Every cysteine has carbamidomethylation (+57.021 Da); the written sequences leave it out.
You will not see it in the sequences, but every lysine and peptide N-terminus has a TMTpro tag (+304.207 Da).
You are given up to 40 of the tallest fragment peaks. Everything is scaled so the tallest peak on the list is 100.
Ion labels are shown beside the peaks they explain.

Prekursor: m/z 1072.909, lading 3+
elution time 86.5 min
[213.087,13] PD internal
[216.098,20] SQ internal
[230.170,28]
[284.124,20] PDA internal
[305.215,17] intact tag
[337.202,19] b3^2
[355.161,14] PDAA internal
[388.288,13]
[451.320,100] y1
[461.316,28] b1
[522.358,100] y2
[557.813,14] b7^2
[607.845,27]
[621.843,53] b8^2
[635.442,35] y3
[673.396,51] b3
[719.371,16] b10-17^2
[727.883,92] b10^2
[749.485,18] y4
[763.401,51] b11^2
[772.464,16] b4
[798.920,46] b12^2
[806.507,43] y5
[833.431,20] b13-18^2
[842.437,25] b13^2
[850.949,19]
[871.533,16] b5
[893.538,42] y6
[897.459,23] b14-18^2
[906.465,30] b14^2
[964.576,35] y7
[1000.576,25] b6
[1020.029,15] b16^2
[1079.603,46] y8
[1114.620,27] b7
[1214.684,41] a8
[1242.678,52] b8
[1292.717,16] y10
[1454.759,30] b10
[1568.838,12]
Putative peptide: RPDVVENQPDAASQLNVDASGNLAK, probability 99%
Mods: only the fixed ones; Formula: C124[13C]14H228N36[15N]4O47; Explained intensity: 92%; Bond coverage: 22 of 24; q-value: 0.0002; Species: Homo sapiens; Residues the ladder does not order: P2-D3, P9-D10

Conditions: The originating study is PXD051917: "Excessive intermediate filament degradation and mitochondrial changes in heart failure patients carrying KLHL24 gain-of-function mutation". Organism(s): Homo sapiens. Digestion was done with trypsin. How were the spectra acquired? On Orbitrap Exploris 480, using HCD.